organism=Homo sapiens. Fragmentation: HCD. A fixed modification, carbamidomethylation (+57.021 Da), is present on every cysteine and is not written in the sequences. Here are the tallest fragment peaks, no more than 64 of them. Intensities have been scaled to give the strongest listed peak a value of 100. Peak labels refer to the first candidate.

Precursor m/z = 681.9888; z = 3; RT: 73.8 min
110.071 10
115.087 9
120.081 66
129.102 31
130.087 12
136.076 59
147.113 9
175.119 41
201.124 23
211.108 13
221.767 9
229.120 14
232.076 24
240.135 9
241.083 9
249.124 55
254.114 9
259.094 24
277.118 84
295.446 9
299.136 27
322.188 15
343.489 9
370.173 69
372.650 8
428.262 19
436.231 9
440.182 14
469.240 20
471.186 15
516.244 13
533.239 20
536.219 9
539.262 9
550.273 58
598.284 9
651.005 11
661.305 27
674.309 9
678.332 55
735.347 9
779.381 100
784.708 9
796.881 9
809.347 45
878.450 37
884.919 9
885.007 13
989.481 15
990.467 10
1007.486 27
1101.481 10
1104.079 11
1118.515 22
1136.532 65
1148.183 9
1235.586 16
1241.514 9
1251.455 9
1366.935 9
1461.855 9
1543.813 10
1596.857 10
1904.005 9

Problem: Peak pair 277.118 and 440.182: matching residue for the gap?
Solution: Spacing 163.064 -> tyrosine (Y), residue mass 163.063.

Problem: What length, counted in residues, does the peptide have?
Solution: 17 residues long.

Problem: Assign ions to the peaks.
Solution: 175.119 [y1] | 322.188 [y2] | 436.231 [y3] | 550.273 [y4] | 678.332 [y5] | 779.381 [y6] | 878.450 [y7] | 1007.486 [y8] | 1136.532 [y9] | 277.118 [b2] | 440.182 [b3] | 809.347 [b7] | 661.305 [y5-NH3] | 989.481 [y8-H2O] | 990.467 [y8-NH3] | 1118.515 [y9-H2O] | 249.124 [a2] | 201.124 [VT internal] | 211.108 [VE-H2O internal] | 229.120 [VE internal] | 241.083 [EE-H2O internal] | 259.094 [EE internal] | 299.136 [PSN internal] | 370.173 [PSNA internal] | 469.240 [PSNAV internal] | 598.284 [PSNAVE internal] | 120.081 [immonium F] | 136.076 [immonium Y]

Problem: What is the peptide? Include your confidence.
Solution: FEYPSNAVEEVTQNNFR (confident)

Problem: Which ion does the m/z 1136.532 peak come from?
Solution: The signal at m/z 1136.532 corresponds to y9, namely the last 9 residues (EEVTQNNFR), charge 1+.

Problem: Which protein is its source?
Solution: Inter-alpha-trypsin inhibitor heavy chain H4 (ITIH4, Q14624), residues 467 to 483.

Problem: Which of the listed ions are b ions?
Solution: b2, b3 and b7.

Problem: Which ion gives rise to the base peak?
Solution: Identity of m/z 779.381: y6 - the last 6 residues (TQNNFR), charge 1+.